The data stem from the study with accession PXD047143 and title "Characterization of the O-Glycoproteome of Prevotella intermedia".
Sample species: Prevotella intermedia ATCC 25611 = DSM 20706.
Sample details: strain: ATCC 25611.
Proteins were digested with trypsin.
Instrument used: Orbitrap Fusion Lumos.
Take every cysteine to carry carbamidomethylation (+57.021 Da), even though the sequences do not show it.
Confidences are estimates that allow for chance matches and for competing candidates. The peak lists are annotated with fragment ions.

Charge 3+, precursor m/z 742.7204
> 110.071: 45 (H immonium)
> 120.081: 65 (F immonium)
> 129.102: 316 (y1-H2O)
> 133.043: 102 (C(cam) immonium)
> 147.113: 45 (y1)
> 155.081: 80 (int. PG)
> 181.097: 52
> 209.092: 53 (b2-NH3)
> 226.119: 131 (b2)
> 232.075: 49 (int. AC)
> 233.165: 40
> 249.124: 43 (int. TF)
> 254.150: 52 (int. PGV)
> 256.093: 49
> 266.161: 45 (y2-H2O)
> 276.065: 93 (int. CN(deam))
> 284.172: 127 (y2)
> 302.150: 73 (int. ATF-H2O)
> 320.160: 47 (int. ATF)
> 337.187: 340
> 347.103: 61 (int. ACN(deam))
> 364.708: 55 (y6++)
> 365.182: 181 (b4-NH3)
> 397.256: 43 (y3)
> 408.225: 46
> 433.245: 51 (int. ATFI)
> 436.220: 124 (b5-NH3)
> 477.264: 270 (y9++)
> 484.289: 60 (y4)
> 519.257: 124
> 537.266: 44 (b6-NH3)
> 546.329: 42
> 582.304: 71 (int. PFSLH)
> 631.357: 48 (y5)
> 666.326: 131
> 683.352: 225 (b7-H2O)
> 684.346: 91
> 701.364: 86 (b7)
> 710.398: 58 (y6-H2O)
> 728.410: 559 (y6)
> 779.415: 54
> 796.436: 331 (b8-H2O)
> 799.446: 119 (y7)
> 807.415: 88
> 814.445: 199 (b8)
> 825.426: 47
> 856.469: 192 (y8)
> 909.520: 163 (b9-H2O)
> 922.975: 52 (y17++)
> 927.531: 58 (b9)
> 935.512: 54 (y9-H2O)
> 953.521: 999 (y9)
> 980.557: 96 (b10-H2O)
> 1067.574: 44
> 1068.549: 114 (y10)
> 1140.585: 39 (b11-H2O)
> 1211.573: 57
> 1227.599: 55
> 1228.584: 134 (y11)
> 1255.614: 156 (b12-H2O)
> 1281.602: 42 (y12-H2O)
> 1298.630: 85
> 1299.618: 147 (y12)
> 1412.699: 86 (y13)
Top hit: QPGVATFILACN(deam)PGAPFSLHK (confidence 0.99)
Share of listed intensity explained: 82% | Bond coverage: 16 of 20 | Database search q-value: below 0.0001 | Stretches of unproven order: Q1-P2, G3-V4, A5-F7